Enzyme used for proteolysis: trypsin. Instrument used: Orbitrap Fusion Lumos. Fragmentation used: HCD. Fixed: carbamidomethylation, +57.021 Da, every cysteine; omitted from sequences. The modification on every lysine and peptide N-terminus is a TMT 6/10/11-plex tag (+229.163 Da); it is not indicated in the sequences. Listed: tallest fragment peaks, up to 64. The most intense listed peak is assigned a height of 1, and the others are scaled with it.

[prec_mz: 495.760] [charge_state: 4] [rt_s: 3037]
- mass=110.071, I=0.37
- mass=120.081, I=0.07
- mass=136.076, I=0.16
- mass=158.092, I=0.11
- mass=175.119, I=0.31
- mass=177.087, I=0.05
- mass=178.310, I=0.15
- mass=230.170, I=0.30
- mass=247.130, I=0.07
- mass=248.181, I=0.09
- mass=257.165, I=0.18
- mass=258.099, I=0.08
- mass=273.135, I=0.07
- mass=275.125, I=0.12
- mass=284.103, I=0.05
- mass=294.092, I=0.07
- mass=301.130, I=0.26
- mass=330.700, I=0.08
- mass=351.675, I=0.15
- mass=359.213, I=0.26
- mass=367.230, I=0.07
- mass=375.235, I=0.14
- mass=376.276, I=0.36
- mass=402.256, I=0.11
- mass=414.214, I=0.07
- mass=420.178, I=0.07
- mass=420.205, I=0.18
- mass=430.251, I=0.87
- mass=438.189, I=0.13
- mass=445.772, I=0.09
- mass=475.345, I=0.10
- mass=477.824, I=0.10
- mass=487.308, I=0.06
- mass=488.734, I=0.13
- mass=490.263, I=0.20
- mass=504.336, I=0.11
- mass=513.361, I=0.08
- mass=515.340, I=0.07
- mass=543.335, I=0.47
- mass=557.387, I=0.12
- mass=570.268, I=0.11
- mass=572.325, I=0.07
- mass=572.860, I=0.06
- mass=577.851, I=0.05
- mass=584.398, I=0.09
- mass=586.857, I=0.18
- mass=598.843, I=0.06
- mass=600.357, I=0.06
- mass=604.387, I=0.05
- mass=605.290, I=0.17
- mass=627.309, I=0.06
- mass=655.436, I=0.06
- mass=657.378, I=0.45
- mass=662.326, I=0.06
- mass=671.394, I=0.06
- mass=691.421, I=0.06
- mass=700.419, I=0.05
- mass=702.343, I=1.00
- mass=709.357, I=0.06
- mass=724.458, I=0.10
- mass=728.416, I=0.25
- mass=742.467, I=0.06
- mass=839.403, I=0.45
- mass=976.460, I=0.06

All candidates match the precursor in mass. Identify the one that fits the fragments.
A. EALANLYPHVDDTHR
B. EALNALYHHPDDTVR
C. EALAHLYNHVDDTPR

It is B, EALNALYHHPDDTVR. b and y ions that find a matching peak: 8 for A, 17 for B and 8 for C.

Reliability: high
Interpreted peaks: y6 at 702.343, b2 at 430.251, b3 at 543.335, y7 at 839.403, b4 at 657.378, immonium H at 110.071, y1 at 175.119, tag ion at 230.170, b1 at 359.213, YH internal at 301.130, b5 at 728.416, y4 at 490.263, y7^2 at 420.205, y5 at 605.290, immonium Y at 136.076, y6^2 at 351.675, y3 at 375.235, y8^2 at 488.734, YHH internal at 438.189, HH internal at 275.125, y9^2 at 570.268, a2 at 402.256, y1-NH3 at 158.092, HH-CO internal at 247.130, LYH internal at 414.214, a3 at 515.340, YH-CO internal at 273.135, y8 at 976.460, y11^2 at 662.326, a5 at 700.419